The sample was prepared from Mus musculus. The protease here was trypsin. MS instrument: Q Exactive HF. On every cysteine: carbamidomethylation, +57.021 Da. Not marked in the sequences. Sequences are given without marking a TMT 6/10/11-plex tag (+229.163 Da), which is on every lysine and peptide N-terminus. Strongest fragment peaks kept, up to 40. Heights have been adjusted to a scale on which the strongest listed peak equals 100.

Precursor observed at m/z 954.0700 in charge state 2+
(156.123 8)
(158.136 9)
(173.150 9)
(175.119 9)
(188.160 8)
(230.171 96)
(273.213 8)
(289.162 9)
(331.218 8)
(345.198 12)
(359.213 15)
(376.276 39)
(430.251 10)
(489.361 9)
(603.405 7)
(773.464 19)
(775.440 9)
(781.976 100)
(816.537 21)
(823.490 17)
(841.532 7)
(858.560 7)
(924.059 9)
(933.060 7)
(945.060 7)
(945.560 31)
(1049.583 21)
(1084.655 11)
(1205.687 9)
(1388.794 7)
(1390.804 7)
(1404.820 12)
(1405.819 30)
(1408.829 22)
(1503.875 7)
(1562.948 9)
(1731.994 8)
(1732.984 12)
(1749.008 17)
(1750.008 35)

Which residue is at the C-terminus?
K, lysine.

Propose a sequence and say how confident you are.
DKRPEGYNLK
Conf.: very strong, 99%

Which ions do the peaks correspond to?
- y1, 376.276
- y2, 489.361
- y3, 603.405
- y5, 823.490
- y7, 1049.583
- y8, 1205.687
- y9, 1562.948
- y9++, 781.976
- b1, 345.198
- b3, 858.560
- b5, 1084.655
- y9-NH3++, 773.464
- b3-NH3, 841.532
- prec-H2O++, 945.060
- prec-NH3++, 945.560
- intact tag, 230.171